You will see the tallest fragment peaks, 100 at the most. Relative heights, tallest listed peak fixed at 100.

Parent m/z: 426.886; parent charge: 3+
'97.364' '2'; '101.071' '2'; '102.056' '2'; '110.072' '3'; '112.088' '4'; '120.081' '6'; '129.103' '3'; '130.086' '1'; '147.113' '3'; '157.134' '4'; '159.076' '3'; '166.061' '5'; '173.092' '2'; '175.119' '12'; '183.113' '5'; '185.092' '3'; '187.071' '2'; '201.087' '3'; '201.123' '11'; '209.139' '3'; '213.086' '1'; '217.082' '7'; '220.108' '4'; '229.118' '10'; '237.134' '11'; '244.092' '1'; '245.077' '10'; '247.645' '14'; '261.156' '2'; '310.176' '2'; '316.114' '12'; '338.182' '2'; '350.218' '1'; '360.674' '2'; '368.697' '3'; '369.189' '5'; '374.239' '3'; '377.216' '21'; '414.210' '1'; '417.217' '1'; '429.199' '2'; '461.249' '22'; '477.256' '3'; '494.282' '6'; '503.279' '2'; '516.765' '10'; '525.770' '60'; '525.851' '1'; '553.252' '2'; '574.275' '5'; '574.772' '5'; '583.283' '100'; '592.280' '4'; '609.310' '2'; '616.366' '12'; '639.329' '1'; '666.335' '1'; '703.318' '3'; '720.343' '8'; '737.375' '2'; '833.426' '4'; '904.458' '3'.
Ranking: {"IDEALQDYRR": "99%"}
Mods: none | Molecular formula: C54H87N17O19 | Intensity explained: 74% | Bonds covered: 8 of 9 | From protein: DNA-directed RNA polymerase subunit beta (rpoB, A1B015) | Protein positions: 1164-1173 | Observed mass: 1277.636 Da
Marked peaks: 175.119 [y1]; 494.282 [y3]; 247.645 [y3(2+)]; 609.310 [y4]; 737.375 [y5]; 369.189 [y5(2+)]; 461.249 [y7(2+)]; 525.770 [y8(2+)]; 583.283 [y9(2+)]; 229.118 [b2]; 429.199 [b4]; 477.256 [y3-NH3]; 592.280 [y4-NH3]; 720.343 [y5-NH3]; 360.674 [y5-NH3(2+)]; 833.426 [y6-NH3]; 417.217 [y6-NH3(2+)]; 904.458 [y7-NH3]; 516.765 [y8-H2O(2+)]; 574.275 [y9-H2O(2+)]; 574.772 [y9-NH3(2+)]; 201.123 [a2]; 173.092 [internal EA-CO]; 201.087 [internal EA]; 217.082 [internal DE-CO]; 244.092 [internal QD]; 245.077 [internal DE]; 316.114 [internal DEA]; 101.071 [imm. Q]; 102.056 [imm. E]; 112.088 [imm. R-NH3]

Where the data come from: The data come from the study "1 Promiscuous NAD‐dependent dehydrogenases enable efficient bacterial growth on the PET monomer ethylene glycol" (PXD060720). The sample was obtained from Paracoccus denitrificans SD1. Conditions of this sample: material: cells. The proteins underwent trypsin digestion. Precursors were fragmented using HCD; instrument: Orbitrap Exploris 480.